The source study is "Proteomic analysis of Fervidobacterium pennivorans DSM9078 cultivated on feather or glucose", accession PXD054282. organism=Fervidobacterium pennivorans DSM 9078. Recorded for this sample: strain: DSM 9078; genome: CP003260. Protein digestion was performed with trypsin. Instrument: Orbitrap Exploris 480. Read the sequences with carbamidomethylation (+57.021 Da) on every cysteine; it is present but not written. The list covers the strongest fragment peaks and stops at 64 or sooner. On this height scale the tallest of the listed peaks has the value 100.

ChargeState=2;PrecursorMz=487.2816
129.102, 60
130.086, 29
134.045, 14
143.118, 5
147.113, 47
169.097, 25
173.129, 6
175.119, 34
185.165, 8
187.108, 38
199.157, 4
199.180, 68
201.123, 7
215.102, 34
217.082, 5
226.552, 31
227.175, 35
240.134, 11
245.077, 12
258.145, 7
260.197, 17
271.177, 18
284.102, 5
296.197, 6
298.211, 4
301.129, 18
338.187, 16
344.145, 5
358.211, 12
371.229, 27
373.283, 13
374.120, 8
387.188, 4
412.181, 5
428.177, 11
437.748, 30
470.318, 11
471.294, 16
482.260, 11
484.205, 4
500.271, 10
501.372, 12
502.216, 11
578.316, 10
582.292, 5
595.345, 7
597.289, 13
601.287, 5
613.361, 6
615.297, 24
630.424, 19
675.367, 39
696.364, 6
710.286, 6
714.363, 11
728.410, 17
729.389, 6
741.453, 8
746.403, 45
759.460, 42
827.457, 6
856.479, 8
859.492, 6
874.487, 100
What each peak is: 147.113: y1 +K; 260.197: y2 +L; 373.283: y3 +L; 501.372: y4 +K; 630.424: y5 +E; 759.460: y6 +E; 874.487: y7 +D; 437.748: y7²⁺; 215.102: b2 +VD; 344.145: b3 +E; 601.287: b5 +EK; 714.363: b6 +L; 827.457: b7 +L; 129.102: y1-H2O; 130.086: y1-NH3; 741.453: y6-H2O; 371.229: y6-H2O²⁺; 856.479: y7-H2O; 696.364: b6-H2O; 187.108: a2; 217.082: internal DE-CO; 240.134: internal EK-H2O; 245.077: internal DE; 258.145: internal EK; 374.120: internal DEE; 387.188: internal EEK; 500.271: internal EEKL; 502.216: internal DEEK
First choice: VDEEKLLK
Assignment confidence: 99%
PTMs: none | Elemental formula: C43H76N10O15 | Calculated monoisotopic mass: 972.5492 Da | Explained intensity: 51% | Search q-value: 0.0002 | From protein: S-adenosylmethionine synthase (metK, H9UAG0) | Position in protein: 332-339 | Measured neutral mass: 972.549 Da | Order not shown by the fragments: none
Probable second peptide in the scan: IIAPSSGTVK, 2+, precursor 486.79. Ions: 227.175: b2; 298.211: b3; 578.316: y6; 675.367: y7; 746.403: y8; 859.492: y9